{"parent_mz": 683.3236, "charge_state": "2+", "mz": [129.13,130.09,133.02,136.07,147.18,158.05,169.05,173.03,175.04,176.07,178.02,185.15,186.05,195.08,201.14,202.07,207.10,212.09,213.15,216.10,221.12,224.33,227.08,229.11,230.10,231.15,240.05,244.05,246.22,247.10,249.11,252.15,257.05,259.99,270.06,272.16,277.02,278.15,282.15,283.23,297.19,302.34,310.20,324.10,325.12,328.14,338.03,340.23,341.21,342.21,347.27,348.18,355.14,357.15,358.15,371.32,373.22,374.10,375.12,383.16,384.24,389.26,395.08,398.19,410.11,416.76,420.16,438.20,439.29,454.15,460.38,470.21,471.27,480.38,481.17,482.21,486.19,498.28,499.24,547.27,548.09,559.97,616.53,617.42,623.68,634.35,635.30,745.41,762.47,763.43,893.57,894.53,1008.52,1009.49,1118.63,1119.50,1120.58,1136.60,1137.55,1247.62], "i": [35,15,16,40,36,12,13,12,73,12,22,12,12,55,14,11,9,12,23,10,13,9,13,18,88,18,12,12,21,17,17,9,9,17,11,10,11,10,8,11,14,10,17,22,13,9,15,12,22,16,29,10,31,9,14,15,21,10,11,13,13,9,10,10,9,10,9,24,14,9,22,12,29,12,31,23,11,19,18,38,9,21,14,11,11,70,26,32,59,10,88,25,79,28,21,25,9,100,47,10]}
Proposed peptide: TQQDMQSSLTAR
Confidence in the match: near certain
Elemental formula: C53H92N18O22S | Monoisotopic mass: 1364.6354 Da | Error: -2.0 ppm | Matched intensity: 44% | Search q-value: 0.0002 | Source protein: Neuron navigator 3 (Nav3, A0A8I6ANV3) | Organism: Rattus norvegicus | Precursor neutral mass: 1364.633 Da
Peak annotations:
175.04 → y1
246.22 → y2
347.27 → y3
460.38 → y4
547.27 → y5
634.35 → y6
762.47 → y7
893.57 → y8
1008.52 → y9
1136.60 → y10
230.10 → b2
358.15 → b3
745.41 → y7-NH3
1247.62 → y11-NH3
212.09 → b2-H2O
213.15 → b2-NH3
340.23 → b3-H2O
341.21 → b3-NH3
548.09 → y5 13C
635.30 → y6 13C
763.43 → y7 13C
894.53 → y8 13C
1009.49 → y9 13C
1137.55 → y10 13C

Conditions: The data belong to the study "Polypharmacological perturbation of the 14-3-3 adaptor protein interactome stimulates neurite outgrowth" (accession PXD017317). The specimen is from Rattus norvegicus. Sample conditions: material: cortical neuron lysate; time: 7 days in vitro; extract: GST-14-3-3 epsilon pull-down. Protease for the digest: trypsin. Spectra from Orbitrap Fusion. Fragment tolerance: 0.5 m/z.